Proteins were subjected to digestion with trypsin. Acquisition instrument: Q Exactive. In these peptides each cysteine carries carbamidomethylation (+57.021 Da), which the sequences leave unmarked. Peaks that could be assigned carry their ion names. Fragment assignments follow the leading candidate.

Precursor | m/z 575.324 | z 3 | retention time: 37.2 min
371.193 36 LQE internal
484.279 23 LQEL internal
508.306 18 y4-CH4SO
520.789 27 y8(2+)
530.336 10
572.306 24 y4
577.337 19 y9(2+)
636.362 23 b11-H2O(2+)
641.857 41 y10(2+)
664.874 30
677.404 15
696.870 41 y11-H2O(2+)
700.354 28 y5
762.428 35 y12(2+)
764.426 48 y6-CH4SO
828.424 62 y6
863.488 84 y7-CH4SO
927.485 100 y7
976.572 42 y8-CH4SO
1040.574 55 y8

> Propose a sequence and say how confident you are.
TVLQELIVQQHLM[Oxidation]R
Posterior probability: 0.85
Other candidates: TVLQELIVQQH[Oxidation]LMR (0.15)

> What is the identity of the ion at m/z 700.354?
You are looking at y5 at m/z 700.354, which corresponds to the last 5 residues (QHLMR), charge 1+.

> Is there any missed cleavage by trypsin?
Zero.